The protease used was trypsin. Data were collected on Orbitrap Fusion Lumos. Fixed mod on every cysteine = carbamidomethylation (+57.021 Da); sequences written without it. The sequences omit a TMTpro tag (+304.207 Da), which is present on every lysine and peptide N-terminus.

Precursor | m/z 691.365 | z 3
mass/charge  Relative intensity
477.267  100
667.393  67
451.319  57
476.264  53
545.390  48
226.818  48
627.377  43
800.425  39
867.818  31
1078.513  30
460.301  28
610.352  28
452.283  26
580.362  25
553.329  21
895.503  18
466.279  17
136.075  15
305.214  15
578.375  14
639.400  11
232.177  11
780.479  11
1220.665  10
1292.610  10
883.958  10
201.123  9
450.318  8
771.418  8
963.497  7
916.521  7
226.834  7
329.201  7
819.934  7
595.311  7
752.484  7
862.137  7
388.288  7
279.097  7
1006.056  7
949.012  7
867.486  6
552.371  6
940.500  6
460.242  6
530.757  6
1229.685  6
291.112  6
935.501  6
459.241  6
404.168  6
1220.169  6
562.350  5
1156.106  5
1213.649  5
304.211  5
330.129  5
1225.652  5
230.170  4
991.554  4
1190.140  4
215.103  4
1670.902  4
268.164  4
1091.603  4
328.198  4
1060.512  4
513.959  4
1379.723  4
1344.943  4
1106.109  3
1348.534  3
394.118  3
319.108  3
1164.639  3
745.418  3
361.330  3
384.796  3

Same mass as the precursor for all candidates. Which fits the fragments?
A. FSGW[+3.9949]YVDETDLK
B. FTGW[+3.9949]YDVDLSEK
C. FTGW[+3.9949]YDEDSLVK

The answer is FTGW[+3.9949]YDVDLSEK, option B. Count of matched b and y ions: 4 for A, 12 for B and 7 for C.

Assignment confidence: fairly high, 90%
Peak identities: y1 (451.319); y2 (580.362); y3 (667.393); y4 (780.479); y5 (895.503); b1 (452.283); b2 (553.329); b3 (610.352); b4 (800.425); b5 (963.497); b6 (1078.513); b8 (1292.610); y2-H2O (562.350); b6-H2O (1060.512); internal DVD (330.129); immonium Y (136.075); cleaved tag (305.214)